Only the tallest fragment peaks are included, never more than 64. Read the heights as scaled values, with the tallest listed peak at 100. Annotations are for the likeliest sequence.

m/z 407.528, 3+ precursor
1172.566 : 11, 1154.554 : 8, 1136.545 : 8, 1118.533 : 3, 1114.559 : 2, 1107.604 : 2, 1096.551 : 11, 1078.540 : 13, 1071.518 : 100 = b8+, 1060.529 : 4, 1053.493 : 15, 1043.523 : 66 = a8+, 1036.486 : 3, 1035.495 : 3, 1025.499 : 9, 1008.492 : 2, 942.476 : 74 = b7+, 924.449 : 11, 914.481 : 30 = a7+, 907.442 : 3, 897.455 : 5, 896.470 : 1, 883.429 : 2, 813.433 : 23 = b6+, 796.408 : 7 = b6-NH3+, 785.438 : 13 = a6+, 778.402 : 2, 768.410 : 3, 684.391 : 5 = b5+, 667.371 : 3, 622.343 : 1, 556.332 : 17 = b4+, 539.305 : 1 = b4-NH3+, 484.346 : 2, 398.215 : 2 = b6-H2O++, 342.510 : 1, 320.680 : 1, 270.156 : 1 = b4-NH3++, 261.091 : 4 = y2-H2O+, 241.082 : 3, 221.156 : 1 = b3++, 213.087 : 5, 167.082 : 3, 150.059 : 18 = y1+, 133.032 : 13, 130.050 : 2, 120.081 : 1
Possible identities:
#1 RKRDQEEEM 99%
Modified residues: none
Monoisotopic mass: 1219.5615 Da
Share of listed intensity explained: 70%

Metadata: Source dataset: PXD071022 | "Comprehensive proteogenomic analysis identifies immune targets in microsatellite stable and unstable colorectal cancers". Source species: Homo sapiens. Conditions of this sample: material: primary tumor tissue (colon); clinical group: colorectal adenocarcinoma; extract: HLA class I peptides (W6/32 immunoprecipitation). The analysis was done without digesting the sample with a protease. Run on Orbitrap Ascend.